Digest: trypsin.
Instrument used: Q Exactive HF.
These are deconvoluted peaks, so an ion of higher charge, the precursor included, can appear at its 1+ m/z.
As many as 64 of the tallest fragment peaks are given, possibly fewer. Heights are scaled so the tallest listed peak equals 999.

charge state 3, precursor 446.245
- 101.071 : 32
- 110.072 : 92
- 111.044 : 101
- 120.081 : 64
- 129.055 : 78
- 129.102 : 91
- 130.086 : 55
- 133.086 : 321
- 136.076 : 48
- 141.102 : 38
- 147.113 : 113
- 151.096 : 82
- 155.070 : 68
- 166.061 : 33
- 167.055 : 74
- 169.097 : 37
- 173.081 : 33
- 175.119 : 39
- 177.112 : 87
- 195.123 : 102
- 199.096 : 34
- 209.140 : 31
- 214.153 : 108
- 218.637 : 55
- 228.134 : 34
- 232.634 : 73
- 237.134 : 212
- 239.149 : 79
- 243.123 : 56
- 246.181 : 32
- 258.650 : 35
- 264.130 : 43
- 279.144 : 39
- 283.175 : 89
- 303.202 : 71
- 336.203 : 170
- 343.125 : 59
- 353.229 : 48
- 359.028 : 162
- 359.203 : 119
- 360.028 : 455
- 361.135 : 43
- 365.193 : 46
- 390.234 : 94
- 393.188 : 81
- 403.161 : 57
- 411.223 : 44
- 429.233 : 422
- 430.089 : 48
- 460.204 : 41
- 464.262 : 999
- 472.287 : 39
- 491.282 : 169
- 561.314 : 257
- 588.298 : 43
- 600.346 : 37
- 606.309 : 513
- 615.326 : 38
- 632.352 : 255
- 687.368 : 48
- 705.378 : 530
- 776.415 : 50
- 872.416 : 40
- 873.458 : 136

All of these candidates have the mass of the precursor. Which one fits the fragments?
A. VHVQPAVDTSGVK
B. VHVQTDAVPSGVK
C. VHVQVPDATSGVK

Answer: A
Matched ions (b and y): 14 for A, 9 for B and 10 for C.

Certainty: firm
Peak assignments: 464.262: b4+, 705.378: y7+, 606.309: y6+, 561.314: b5+, 632.352: b6+, 237.134: b2+, 336.203: b3+, 491.282: y5+, 147.113: y1+, 390.234: y4+, 110.072: immonium H, 129.102: y1-H2O+, 232.634: b4++, 303.202: y3+, 130.086: y1-NH3+, 776.415: y8+, 687.368: y7-H2O+, 365.193: int(HVQ), 588.298: y6-H2O+, 361.135: int(DTSG), 615.326: b6-NH3+, 141.102: int(PA-CO), 169.097: int(PA), 228.134: int(VQ), 101.071: immonium Q, 246.181: y2+, 209.140: a2+